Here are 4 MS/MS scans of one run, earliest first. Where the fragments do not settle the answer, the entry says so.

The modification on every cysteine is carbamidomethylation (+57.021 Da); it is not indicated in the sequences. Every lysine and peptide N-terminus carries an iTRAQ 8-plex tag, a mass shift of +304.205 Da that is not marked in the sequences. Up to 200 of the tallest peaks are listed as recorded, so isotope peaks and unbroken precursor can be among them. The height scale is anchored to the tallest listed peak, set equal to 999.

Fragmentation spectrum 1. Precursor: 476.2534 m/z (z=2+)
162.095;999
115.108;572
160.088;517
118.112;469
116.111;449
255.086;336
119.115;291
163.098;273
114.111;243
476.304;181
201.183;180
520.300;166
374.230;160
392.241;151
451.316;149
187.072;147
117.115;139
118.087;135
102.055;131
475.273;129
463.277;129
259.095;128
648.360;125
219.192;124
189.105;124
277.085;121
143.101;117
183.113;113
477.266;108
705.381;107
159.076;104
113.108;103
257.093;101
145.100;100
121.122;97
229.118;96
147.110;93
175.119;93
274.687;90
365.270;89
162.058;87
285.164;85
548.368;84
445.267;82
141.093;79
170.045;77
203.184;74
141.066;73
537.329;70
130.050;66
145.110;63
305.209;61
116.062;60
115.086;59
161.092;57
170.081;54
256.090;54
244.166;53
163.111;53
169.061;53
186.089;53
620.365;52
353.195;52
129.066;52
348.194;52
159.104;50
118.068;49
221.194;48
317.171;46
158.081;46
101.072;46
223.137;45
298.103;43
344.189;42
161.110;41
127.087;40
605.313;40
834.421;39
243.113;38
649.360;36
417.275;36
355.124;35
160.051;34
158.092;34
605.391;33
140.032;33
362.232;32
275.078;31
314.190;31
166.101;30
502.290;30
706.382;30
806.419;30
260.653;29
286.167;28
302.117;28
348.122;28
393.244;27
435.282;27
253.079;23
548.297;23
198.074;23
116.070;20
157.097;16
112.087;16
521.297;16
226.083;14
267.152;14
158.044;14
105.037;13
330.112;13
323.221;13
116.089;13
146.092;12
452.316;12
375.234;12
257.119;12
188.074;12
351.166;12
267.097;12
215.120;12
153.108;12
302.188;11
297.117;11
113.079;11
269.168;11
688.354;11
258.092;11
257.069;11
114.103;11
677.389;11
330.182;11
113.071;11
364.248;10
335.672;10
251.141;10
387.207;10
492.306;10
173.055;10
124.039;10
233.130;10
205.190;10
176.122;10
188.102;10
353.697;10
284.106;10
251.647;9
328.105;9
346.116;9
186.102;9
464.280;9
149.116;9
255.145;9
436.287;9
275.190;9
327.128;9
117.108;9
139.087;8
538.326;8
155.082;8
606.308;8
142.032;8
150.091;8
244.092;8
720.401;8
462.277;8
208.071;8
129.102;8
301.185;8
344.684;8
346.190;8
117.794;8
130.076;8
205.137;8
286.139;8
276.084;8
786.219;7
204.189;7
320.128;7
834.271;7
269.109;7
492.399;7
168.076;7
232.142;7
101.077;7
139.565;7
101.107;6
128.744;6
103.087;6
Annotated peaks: 115.108 [reporter ion]; 118.112 [reporter ion]; 116.111 [reporter ion]; 119.115 [reporter ion]; 114.111 [reporter ion]; 520.300 [b3+]; 392.241 [b1+]; 117.115 [reporter ion]; 102.055 [imm. E]; 463.277 [b2+]; 648.360 [b4+]; 705.381 [b5+]; 113.108 [reporter ion]; 121.122 [reporter ion]; 229.118 [y2-H2O+]; 445.267 [b2-H2O+]; 305.209 [tag ion]; 620.365 [a4+]; 101.072 [imm. Q]; 834.421 [b6+]; 649.360 [b4+ iso1]; 502.290 [b3-H2O+]; 706.382 [b5+ iso1]; 393.244 [b1+ iso1]; 435.282 [a2+]; 688.354 [b5-NH3+]; 114.103 [reporter ion]; 677.389 [a5+]; 364.248 [a1+]; 492.306 [a3+]; 464.280 [b2+ iso1]; 436.287 [a2+ iso1]; 117.108 [reporter ion]; 286.139 [y3-H2O+]
Ranking:
1) SAGQGEV (prob. 75%)
Precursor neutral mass: 950.492 Da

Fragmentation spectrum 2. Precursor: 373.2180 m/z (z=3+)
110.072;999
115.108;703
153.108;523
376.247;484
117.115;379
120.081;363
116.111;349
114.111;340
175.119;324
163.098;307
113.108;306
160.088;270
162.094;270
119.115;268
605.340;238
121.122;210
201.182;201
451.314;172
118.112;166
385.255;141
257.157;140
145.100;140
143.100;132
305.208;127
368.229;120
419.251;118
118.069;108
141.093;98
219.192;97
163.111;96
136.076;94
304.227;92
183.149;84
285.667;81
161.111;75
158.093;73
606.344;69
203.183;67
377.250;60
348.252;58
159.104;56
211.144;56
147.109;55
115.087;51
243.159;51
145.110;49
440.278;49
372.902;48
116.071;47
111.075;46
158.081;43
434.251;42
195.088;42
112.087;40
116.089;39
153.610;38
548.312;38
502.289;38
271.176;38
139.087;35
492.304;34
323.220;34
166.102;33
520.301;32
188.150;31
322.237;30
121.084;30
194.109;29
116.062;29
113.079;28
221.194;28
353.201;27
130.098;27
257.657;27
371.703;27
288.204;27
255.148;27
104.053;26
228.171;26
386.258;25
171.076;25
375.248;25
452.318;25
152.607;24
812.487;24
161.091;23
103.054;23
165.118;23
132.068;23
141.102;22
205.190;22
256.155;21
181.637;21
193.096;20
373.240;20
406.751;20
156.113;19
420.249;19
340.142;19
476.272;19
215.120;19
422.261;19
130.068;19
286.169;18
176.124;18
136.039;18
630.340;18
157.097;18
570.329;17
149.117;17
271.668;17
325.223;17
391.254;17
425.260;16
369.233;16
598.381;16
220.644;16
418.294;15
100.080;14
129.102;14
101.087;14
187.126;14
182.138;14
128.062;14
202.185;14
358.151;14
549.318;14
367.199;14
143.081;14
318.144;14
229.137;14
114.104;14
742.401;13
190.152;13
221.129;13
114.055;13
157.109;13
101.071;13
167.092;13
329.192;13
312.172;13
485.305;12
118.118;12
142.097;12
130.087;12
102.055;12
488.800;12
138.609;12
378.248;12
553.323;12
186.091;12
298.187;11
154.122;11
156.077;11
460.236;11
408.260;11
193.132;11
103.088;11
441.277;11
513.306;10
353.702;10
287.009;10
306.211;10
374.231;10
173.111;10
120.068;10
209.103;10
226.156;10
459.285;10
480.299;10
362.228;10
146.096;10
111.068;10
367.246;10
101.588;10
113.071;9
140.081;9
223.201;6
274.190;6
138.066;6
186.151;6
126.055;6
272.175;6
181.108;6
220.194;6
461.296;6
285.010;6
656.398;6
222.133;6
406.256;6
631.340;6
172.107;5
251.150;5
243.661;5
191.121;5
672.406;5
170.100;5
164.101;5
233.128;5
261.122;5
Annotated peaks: 115.108 [reporter ion]; 117.115 [reporter ion]; 116.111 [reporter ion]; 114.111 [reporter ion]; 113.108 [reporter ion]; 119.115 [reporter ion]; 605.340 [b3+]; 121.122 [reporter ion]; 118.112 [reporter ion]; 385.255 [y3+]; 257.157 [y4++]; 368.229 [y3-NH3+]; 285.667 [y5++]; 606.344 [b3+ iso1]; 112.087 [imm. R-NH3]; 548.312 [b2+]; 271.176 [y2-NH3+]; 257.657 [y4++ iso1]; 288.204 [y2+]; 386.258 [y3+ iso1]; 286.169 [y5++ iso1]; 570.329 [y5+]; 369.233 [y3-NH3+ iso1]; 549.318 [b2+ iso1]; 114.104 [reporter ion]; 101.071 [imm. Q]; 118.118 [reporter ion]; 193.132 [y3++]; 513.306 [y4+]; 362.228 [b1+]; 367.246 [y3-H2O+]
Ranking:
1) GWGQPRI (prob. 30%)
Precursor neutral mass: 1116.632 Da

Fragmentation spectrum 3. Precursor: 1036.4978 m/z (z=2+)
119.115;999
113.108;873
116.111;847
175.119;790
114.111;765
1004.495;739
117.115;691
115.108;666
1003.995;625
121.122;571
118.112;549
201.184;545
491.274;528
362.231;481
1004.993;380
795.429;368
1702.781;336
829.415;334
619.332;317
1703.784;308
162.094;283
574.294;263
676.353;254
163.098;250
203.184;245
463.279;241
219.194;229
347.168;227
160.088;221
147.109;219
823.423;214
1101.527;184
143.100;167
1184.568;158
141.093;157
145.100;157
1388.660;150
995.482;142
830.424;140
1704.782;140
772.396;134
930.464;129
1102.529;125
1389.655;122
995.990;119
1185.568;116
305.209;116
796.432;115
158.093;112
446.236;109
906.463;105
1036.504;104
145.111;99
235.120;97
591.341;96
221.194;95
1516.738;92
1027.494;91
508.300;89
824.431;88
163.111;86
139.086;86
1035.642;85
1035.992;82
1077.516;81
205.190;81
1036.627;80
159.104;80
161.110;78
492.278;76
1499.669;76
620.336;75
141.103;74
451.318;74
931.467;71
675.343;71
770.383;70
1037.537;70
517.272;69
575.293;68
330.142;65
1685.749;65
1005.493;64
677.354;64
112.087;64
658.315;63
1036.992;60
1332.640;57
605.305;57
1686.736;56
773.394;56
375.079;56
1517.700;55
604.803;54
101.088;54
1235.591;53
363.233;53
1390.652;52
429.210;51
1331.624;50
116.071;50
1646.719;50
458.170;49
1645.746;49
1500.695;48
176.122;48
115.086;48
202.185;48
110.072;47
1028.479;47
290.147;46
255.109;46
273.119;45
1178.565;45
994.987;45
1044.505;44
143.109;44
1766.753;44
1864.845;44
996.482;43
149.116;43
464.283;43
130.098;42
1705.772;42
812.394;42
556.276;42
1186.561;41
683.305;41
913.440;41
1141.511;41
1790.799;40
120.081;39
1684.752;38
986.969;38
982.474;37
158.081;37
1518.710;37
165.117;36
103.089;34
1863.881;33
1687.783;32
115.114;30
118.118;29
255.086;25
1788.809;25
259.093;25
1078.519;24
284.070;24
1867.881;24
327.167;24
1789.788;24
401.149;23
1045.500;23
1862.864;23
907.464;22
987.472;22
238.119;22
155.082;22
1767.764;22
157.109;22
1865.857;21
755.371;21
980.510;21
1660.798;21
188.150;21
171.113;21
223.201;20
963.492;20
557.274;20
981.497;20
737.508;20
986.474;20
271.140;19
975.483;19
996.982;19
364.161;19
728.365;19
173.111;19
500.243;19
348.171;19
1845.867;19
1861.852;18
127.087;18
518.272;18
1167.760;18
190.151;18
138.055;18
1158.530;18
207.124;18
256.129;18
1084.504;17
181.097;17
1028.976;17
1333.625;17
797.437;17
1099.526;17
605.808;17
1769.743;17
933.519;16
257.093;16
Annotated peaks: 119.115 [reporter ion]; 113.108 [reporter ion]; 116.111 [reporter ion]; 175.119 [y1+]; 114.111 [reporter ion]; 1004.495 [p-CH4SO++ iso1]; 117.115 [reporter ion]; 115.108 [reporter ion]; 1003.995 [p-CH4SO++]; 121.122 [reporter ion]; 118.112 [reporter ion]; 491.274 [b2+]; 362.231 [b1+]; 1004.993 [p-CH4SO++ iso2]; 795.429 [a5+]; 829.415 [y9+]; 619.332 [b3+]; 574.294 [y6+]; 676.353 [b4+]; 463.279 [a2+]; 347.168 [y3+]; 823.423 [b5+]; 1101.527 [y12+]; 1184.568 [y13-CH4SO+]; 1388.660 [y15-CH4SO+]; 830.424 [y9+ iso1]; 772.396 [y8+]; 930.464 [y10+]; 1102.529 [y12+ iso1]; 1389.655 [y15-CH4SO+ iso1]; 1185.568 [y13-CH4SO+ iso1]; 796.432 [a5+ iso1]; 158.093 [y1-NH3+]; 446.236 [y4+]; 906.463 [b6-CH4SO+]; 591.341 [a3+]; 1027.494 [b7+]; 824.431 [b5+ iso1]; 1035.992 [p++]; 492.278 [b2+ iso1]; 620.336 [b3+ iso1]; 931.467 [y10+ iso1]; 675.343 [y7+]; 517.272 [y5+]; 575.293 [y6+ iso1]; 330.142 [y3-NH3+]; 1005.493 [p-CH4SO++ iso3]; 677.354 [b4+ iso1]; 112.087 [imm. R-NH3]; 658.315 [y7-NH3+]; 1332.640 [b11-CH4SO+]; 773.394 [y8+ iso1]; 1235.591 [b10-CH4SO+]; 363.233 [b1+ iso1]; 1390.652 [y15-CH4SO+ iso2]; 429.210 [y4-NH3+]; 1331.624 [y14-CH4SO+]; 1645.746 [y17-CH4SO+]; 176.122 [y1+ iso1]; 290.147 [y2+]; 273.119 [y2-NH3+]; 1044.505 [y11+]; 464.283 [a2+ iso1]; 812.394 [y9-NH3+]; 556.276 [y6-H2O+]; 913.440 [y10-NH3+]; 1141.511 [b8+]; 115.114 [reporter ion]; 118.118 [reporter ion]; 327.167 [internal PTGA]; 1045.500 [y11+ iso1]; 907.464 [b6-CH4SO+ iso1]; 238.119 [internal TGP-H2O]; 155.082 [internal GP]; 157.109 [y1-H2O+]; 755.371 [y8-NH3+]; 171.113 [internal AV]; 500.243 [y5-NH3+]; 348.171 [y3+ iso1]; 127.087 [internal GP-CO]; 518.272 [y5+ iso1]; 256.129 [internal TGP]; 1084.504 [y12-NH3+]; 797.437 [a5+ iso2]
Ranking:
1) GEQGFM(+15.99)GNTGPTGAVGDR selected as M+1 (prob. 99%)
Precursor neutral mass: 2070.981 Da (M+1 peak)

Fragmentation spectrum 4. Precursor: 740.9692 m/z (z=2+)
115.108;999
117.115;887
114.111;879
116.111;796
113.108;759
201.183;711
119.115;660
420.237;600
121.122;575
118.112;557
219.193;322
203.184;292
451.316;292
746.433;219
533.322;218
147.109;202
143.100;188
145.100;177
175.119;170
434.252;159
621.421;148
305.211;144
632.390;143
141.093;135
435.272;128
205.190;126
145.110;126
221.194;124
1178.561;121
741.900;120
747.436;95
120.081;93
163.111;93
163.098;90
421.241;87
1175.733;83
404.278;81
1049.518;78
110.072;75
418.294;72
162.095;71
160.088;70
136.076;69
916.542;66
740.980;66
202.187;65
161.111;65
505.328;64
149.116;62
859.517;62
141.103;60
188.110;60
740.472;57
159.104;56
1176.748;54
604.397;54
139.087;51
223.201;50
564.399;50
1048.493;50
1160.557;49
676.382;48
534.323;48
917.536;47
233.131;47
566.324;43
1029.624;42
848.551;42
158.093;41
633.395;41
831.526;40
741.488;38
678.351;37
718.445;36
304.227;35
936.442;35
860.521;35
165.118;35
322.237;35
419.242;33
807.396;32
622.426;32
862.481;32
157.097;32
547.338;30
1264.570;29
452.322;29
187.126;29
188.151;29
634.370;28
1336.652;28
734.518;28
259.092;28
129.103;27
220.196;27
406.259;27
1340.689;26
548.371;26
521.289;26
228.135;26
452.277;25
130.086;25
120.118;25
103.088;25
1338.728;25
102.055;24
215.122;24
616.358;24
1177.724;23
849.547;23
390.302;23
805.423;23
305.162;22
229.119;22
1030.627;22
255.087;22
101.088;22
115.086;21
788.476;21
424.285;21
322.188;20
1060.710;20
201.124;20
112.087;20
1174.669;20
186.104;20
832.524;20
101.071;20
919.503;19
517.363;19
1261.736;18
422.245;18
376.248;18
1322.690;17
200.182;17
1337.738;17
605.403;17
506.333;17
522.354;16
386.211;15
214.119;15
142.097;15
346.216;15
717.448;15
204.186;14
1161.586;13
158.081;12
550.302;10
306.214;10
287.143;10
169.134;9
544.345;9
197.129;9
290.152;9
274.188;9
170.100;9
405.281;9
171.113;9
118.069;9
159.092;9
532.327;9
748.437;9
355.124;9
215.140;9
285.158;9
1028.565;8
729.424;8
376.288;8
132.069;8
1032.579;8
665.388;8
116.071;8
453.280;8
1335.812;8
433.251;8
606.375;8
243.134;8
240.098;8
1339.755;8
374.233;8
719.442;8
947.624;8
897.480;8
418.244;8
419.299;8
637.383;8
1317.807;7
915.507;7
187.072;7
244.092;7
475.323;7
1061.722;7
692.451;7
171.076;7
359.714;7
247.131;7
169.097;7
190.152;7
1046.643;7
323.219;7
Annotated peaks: 115.108 [reporter ion]; 117.115 [reporter ion]; 114.111 [reporter ion]; 116.111 [reporter ion]; 113.108 [reporter ion]; 119.115 [reporter ion]; 420.237 [b1+]; 121.122 [reporter ion]; 118.112 [reporter ion]; 451.316 [y1+]; 746.433 [b4+]; 533.322 [b2+]; 621.421 [y3+]; 305.211 [tag ion]; 632.390 [b3+]; 747.436 [b4+ iso1]; 421.241 [b1+ iso1]; 916.542 [b6+]; 740.980 [p++ iso1]; 505.328 [a2+]; 859.517 [b5+]; 740.472 [p++]; 604.397 [a3+]; 564.399 [y2+]; 534.323 [b2+ iso1]; 1029.624 [b7+]; 848.551 [y5+]; 633.395 [b3+ iso1]; 831.526 [y5-NH3+]; 741.488 [p++ iso2]; 860.521 [b5+ iso1]; 622.426 [y3+ iso1]; 452.322 [y1+ iso1]; 120.118 [reporter ion]; 849.547 [y5+ iso1]; 1030.627 [b7+ iso1]; 1060.710 [y7+]; 832.524 [y5-NH3+ iso1]; 422.245 [b1+ iso2]; 605.403 [a3+ iso1]; 506.333 [a2+ iso1]; 306.214 [tag ion iso1]; 748.437 [b4+ iso2]; 947.624 [y6+]; 1061.722 [y7+ iso1]
Ranking:
1) DLVNIGLK selected as M+1 (prob. 99%)
Precursor neutral mass: 1479.924 Da (M+1 peak)

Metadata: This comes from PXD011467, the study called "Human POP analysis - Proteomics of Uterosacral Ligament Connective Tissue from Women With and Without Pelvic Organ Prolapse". Organism(s): Homo sapiens. The study looks for proteins that differ in uterosacral ligament connective tissue between women with pelvic organ prolapse and control women. Tissue from four prolapse patients and four controls was labelled with iTRAQ, and the labelled samples were pooled and analysed together; candidates were checked by western blot. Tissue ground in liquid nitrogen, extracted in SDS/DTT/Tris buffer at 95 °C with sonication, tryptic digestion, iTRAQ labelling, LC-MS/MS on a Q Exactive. Experimental condition: material: uterosacral ligament connective tissue. Digestion enzyme: trypsin. Mass spectrometer: Q Exactive.